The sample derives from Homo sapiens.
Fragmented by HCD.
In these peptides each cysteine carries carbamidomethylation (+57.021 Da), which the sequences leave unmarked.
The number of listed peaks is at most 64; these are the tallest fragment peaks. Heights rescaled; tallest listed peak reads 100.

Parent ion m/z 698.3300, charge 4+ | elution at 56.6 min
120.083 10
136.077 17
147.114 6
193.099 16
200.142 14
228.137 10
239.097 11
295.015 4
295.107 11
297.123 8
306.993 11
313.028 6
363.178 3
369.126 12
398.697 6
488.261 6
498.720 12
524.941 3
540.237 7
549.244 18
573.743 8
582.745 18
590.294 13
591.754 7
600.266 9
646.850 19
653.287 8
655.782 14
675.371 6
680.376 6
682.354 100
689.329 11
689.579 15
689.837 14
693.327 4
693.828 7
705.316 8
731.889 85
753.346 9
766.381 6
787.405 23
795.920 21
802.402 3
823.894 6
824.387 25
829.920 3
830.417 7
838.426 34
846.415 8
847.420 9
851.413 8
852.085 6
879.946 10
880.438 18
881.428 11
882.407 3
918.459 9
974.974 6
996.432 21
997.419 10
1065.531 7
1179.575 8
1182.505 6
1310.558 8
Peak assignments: 120.08 = immonium F, 136.08 = immonium Y, 147.11 = y1, 200.14 = internal AK, 228.14 = internal QV, 488.26 = y13+++, 549.24 = b4, 590.29 = y10++, 655.78 = b11-H2O++, 682.35 = y12++, 693.83 = prec-H2O++++, 705.32 = b12-H2O++, 731.89 = y13++, 787.41 = y14-NH3++, 795.92 = y14++, 824.39 = b7, 847.42 = y7, 918.46 = y8, 974.97 = y17-H2O++, 1065.53 = y9, 1179.58 = y10
Suggested sequence: YFHTFAGDTCQVALNFANEEEAKK
Chance of being right: 90%
Calculated mass: 2789.2755 Da | Explained intensity: 50% | From protein: Actin nucleation-promoting factor WASL (WASL, O00401) | Position in protein: 106-129 | Residues the ladder does not order: Y1-T4, F5-G7, D8-C10, A13-L14, N18-K23